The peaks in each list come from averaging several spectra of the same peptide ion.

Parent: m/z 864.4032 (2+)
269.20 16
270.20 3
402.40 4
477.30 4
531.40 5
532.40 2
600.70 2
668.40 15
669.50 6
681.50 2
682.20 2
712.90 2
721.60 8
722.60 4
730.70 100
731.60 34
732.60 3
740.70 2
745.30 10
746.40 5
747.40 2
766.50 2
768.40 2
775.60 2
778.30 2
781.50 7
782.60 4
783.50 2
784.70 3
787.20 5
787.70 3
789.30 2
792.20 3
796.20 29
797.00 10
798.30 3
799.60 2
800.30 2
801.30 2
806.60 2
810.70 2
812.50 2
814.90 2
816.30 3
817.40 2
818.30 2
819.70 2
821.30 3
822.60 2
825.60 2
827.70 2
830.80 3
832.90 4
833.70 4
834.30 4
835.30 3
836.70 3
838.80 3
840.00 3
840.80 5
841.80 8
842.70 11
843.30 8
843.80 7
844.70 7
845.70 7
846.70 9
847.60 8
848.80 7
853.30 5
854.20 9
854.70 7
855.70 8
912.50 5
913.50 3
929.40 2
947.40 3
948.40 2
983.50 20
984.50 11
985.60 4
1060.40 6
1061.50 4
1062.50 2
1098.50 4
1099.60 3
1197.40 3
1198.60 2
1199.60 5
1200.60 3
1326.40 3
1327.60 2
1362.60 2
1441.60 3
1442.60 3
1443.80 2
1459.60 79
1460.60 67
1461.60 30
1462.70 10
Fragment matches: 269.20 -> b2+ | 402.40 -> y3+ | 531.40 -> y4+ | 532.40 -> y4+ isotope | 668.40 -> y5+ | 669.50 -> y5+ isotope | 721.60 -> y12-H2O++ | 730.70 -> y12++ | 745.30 -> b6+ | 746.40 -> b6+ isotope | 781.50 -> y6+ | 782.60 -> y6+ isotope | 796.20 -> y13++ | 798.30 -> b7-H2O+ | 816.30 -> b7+ | 817.40 -> b7+ isotope | 855.70 -> parent-H2O++ | 912.50 -> y7+ | 913.50 -> y7+ isotope | 929.40 -> b8-H2O+ | 947.40 -> b8+ | 948.40 -> b8+ isotope | 983.50 -> y8+ | 984.50 -> y8+ isotope | 1060.40 -> b9+ | 1061.50 -> b9+ isotope | 1098.50 -> y9+ | 1099.60 -> y9+ isotope | 1199.60 -> y10+ | 1200.60 -> y10+ isotope | 1362.60 -> y11+ | 1459.60 -> y12+ | 1460.60 -> y12+ isotope
Match: HMPYTDAMIHEVQR
Chance of being right: 99%
Modified residues: none
Calculated mass: 1726.7919 Da
Matched intensity: 59%
Source protein: Cytochrome P450 2C7 (Cyp2c7, P05179)

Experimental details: Source species: Rattus norvegicus. MS2 fragmentation method: CID. Expect fragment mass errors of up to 0.5 m/z.